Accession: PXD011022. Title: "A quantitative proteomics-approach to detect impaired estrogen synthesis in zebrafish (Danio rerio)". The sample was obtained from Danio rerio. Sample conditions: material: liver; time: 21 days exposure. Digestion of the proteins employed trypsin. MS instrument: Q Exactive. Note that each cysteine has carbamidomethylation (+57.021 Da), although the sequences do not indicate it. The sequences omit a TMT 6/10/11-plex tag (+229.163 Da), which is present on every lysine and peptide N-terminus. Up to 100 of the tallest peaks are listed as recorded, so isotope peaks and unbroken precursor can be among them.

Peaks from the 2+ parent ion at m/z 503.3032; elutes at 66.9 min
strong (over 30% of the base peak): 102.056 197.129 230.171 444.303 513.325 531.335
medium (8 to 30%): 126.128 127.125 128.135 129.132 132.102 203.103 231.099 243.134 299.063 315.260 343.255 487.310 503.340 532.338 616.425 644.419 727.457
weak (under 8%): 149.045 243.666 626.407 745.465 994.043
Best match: ITSITEL
Confidence: almost certain, 99%
PTMs: only the fixed ones
Matched intensity: 86%
Cleavages seen: 6 of 6
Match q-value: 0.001
Neutral mass: 1004.592 Da
Order not fixed by the main ion series: none
Assigned peaks: y(1) (132.102), b(1) (343.255), b(2) (444.303), b(3) (531.335), b(4) (644.419), b(5) (745.465), y(2)-H2O (243.134), b(3)-H2O (513.325), b(4)-H2O (626.407), b(5)-H2O (727.457), a(1) (315.260), a(4) (616.425), internal TE-CO (203.103), internal TE (231.099), imm. E (102.056), whole tag (230.171), tag reporter (126.128), tag reporter (127.125), tag reporter (128.135), tag reporter (129.132), b(3) 13C (532.338)